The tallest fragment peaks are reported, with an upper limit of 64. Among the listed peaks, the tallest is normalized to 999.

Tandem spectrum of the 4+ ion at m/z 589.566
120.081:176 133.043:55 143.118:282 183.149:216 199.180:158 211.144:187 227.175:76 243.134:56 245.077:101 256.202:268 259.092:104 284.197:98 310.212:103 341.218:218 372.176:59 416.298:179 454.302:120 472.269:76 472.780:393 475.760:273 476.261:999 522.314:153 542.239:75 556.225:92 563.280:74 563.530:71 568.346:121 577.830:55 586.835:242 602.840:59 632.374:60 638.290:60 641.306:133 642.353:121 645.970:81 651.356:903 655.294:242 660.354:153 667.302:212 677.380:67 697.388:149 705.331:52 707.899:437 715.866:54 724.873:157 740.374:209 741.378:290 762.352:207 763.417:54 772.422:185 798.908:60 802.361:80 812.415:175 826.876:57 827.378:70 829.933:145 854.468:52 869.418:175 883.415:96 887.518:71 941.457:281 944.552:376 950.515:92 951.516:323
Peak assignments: y3 = 416.30; y5 = 632.37; y8 = 944.55; y8^2 = 472.78; y9^2 = 522.31; y10^2 = 586.84; y11^2 = 651.36; y12^2 = 707.90; y12^3 = 472.27; y13^2 = 772.42; y14^2 = 829.93; b2 = 284.20; b3 = 341.22; b4 = 454.30; b5 = 568.35; b6 = 697.39; b7 = 812.42; b8 = 941.46; y10-H2O^2 = 577.83; y11-H2O^2 = 642.35; y13-H2O^2 = 763.42; a1 = 143.12; a2 = 256.20; internal EI = 243.13; internal ED = 245.08; internal EE = 259.09; internal EIE = 372.18
Peptide matches:
1. [+57.0215]-ILGLNEDEIEEVPSKTDLRK	likely

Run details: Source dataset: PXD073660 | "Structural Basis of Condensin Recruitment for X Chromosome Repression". Taxonomy: Caenorhabditis elegans. Recombinant proteins cross-linked with 0.5 mM BS3, cross-linked bands excised from SDS-PAGE, in-gel trypsin digest; Vanquish Neo with 50 cm µPAC Neo column, 60 min gradient; Orbitrap Ascend DDA, stepped HCD. Sample details: treatment: BS3 cross-linking; dose: 0.5 mM BS3; extract: in-gel trypsin digest of cross-linked bands. Cleavage enzyme: trypsin. MS used: Orbitrap Ascend.